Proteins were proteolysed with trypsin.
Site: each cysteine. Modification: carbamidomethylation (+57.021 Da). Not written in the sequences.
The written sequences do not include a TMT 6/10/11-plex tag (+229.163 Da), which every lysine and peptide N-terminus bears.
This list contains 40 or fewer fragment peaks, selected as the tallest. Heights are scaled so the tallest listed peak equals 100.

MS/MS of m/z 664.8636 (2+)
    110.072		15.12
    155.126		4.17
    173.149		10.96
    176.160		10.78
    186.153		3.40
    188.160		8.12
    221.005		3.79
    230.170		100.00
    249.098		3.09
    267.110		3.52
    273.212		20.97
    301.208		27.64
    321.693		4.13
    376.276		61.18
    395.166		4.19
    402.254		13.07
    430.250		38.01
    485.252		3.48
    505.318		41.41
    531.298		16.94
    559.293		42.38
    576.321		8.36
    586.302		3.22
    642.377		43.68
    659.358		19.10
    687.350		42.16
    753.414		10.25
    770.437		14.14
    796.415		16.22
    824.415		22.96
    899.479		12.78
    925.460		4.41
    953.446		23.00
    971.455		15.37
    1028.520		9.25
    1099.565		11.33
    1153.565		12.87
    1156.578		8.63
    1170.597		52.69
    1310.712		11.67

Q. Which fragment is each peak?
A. y1 at 376.28, y2 at 505.32, y3 at 642.38, y4 at 770.44, y5 at 899.48, y6 at 1028.52, b1 at 301.21, b2 at 430.25, b3 at 559.29, b4 at 687.35, b5 at 824.42, b6 at 953.45, y4-NH3 at 753.41, a1 at 273.21, a2 at 402.25, a3 at 531.30, a4 at 659.36, a5 at 796.42, a6 at 925.46, internal HE-H2O at 249.10, internal HE at 267.11, internal EQH at 395.17, imm H at 110.07, cleaved tag at 230.17

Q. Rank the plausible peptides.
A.
1. AEEQHEK (99%)

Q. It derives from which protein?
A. Complement C1q tumor necrosis factor-related protein 1 (C1QTNF1, Q9BXJ1), residues 53 to 59.